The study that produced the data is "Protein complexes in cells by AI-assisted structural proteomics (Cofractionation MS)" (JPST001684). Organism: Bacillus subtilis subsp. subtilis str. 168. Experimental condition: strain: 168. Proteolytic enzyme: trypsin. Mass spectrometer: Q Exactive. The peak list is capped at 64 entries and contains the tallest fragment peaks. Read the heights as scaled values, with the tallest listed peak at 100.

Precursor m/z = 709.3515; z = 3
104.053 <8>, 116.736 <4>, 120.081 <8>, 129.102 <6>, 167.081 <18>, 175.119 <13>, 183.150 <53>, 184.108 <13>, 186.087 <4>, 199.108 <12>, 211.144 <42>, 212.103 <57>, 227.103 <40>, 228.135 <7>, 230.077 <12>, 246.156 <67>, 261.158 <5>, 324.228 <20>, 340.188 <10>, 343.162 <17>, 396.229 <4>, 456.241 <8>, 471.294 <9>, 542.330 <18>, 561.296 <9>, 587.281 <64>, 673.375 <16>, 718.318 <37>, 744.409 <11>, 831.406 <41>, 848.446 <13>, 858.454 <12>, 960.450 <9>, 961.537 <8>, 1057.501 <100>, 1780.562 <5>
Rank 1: PIIFAMANPNPEIMPEDAR
Probability: 99%
Molecular formula: C94H148N24O28S2
Intensity explained: 86%
Taxon: Bacillus subtilis
Measured neutral mass: 2125.033 Da
Order taken from the database: P1-I2, P9-N10, P15-D17
Fragment ions:
1057.50	y9
246.16	y2
587.28	y5
212.10	int. NP
183.15	a2
211.14	b2
831.41	y7
227.10	int. PE
718.32	y6
324.23	b3
542.33	b5
673.38	b6
175.12	y1
184.11	int. NP-CO
199.11	int. PE-CO
858.45	b8
744.41	b7
340.19	int. PEI
471.29	b4
960.45	y8
120.08	imm. F
104.05	imm. M
261.16	int. IF
186.09	int. AN